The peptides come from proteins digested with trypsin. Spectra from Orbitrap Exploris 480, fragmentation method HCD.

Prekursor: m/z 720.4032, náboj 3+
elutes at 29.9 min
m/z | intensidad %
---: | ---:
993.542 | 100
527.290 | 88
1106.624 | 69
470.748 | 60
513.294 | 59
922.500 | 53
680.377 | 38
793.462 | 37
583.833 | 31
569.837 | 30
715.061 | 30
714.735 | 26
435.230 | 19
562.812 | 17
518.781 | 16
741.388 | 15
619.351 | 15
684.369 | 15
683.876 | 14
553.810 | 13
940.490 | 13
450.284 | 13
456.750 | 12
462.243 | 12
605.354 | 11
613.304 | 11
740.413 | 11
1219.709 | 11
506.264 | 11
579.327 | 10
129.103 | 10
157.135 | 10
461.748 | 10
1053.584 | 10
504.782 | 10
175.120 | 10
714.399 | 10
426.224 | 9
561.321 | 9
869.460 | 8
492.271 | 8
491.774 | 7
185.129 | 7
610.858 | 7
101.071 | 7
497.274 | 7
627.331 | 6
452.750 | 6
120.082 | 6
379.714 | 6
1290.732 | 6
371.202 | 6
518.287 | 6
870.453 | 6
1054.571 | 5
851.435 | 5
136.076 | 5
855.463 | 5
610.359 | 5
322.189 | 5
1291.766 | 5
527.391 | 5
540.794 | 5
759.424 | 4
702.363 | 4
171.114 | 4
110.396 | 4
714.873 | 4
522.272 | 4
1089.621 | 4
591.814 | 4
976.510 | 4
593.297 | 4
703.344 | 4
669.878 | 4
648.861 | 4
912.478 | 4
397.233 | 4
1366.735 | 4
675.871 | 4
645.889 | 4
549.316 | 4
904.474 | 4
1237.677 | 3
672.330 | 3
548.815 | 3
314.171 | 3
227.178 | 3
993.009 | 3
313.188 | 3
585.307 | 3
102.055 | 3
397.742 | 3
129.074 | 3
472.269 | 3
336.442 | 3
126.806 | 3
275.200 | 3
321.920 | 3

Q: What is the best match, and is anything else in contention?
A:
- PTREEKQAILAELTEKFR - very strong

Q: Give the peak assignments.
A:
  101.071 Imm-Q
  102.055 Imm-E
  120.082 Imm-F
  157.135 int AI-CO
  171.114 a(2)
  175.120 y(1)
  185.129 int AI
  227.178 int IL
  313.188 int QAI
  314.171 int LAE
  322.189 y(2)
  371.202 b(6) 2+
  397.233 y(6) 2+
  426.224 b(7)-H2O 2+
  435.230 b(7) 2+
  450.284 y(3)
  452.750 y(7)-H2O 2+
  461.748 y(7) 2+
  470.748 b(8) 2+
  497.274 y(8) 2+
  506.264 int TEKF
  518.287 b(9)-H2O 2+
  518.781 b(9)-NH3 2+
  527.290 b(9) 2+
  553.810 y(9) 2+
  561.321 y(4)-H2O
  579.327 y(4)
  583.833 b(10) 2+
  610.359 y(10) 2+
  610.858 y(10) 2+ iso1
  613.304 b(5)
  619.351 b(11) 2+
  680.377 y(5)
  683.876 b(12) 2+
  714.399 parent-H2O 3+
  714.735 parent-NH3 3+
  740.413 b(13) 2+
  741.388 b(6)
  793.462 y(6)
  851.435 b(7)-H2O
  855.463 b(15) 2+
  869.460 b(7)
  922.500 y(7)
  940.490 b(8)
  976.510 y(8)-NH3
  993.542 y(8)
  1053.584 b(9)
  1106.624 y(9)
  1219.709 y(10)
  1237.677 b(11)
  1290.732 y(11)
  1366.735 b(12)